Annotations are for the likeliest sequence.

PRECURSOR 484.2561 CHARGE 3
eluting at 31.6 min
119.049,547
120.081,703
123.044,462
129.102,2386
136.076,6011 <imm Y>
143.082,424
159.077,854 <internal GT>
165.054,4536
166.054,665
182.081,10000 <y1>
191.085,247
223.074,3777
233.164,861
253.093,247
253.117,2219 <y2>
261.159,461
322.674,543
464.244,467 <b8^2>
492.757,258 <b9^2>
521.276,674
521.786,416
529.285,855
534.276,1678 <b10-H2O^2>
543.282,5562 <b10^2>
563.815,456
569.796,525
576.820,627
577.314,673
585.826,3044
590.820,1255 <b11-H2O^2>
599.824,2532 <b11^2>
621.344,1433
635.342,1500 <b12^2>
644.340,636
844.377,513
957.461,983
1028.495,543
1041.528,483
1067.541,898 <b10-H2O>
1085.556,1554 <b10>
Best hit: KLGELRDDGTIAY (prob. 90%)
PTMs: none | Mass error: +0.1 ppm | Bond coverage: 5 of 12 | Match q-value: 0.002 | Measured neutral mass: 1449.746 Da | Order not shown by the fragments: K1-D8

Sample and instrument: Sample conditions: organism: Tityus metuendus; material: crude soluble venom; extract: multi-enzymatic limited digestion (trypsin, Glu-C, chymotrypsin); method: nanoLC-MS/MS, Q Exactive Plus, positive mode, DDA Top12. Precursor fragmentation: HCD.